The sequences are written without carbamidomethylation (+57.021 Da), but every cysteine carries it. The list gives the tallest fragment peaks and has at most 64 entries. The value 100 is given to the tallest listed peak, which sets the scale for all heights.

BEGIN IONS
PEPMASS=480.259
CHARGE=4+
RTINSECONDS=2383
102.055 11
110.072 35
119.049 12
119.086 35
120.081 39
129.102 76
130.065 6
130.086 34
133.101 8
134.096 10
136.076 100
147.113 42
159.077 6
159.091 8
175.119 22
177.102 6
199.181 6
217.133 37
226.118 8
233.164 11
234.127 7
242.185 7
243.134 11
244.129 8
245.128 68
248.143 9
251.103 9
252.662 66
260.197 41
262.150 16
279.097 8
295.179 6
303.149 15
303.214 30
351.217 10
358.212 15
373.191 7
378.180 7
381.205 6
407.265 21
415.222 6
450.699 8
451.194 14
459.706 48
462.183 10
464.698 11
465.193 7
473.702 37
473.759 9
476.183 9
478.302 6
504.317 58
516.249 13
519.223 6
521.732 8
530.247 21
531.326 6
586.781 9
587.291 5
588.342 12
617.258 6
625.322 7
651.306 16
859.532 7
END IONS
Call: YDKNSNSHIIELPFIK, 0.99
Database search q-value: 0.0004; Taxon: Salmo salar; Measured neutral mass: 1917.007 Da; Order not shown by the fragments: Y1-D2, K3-H8, I10-E11
Marked peaks: {"y1 +K": 147.113, "y2 +I": 260.197, "y3 +F": 407.265, "y4 +P": 504.317, "y4(2+)": 252.662, "y7 +IEL": 859.532, "b2 +YD": 279.097, "b8(2+)": 473.702, "b9(2+) +I": 530.247, "b11(2+) +IE": 651.306, "y1-H2O": 129.102, "y1-NH3": 130.086, "y2-H2O": 242.185, "b8-H2O(2+)": 464.698, "b8-NH3(2+)": 465.193, "b9-NH3(2+)": 521.732, "a2": 251.103, "internal PF-CO": 217.133, "internal IE": 243.134, "internal DK": 244.129, "internal PF": 245.128, "internal LPF": 358.212, "E immonium": 102.055, "H immonium": 110.072, "F immonium": 120.081, "Y immonium": 136.076}

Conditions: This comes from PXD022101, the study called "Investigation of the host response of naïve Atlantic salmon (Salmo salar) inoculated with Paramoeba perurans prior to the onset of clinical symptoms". The sample was taken from Salmo salar. Sample details: material: blood serum. Protease used: trypsin. Setup: Q Exactive, HCD.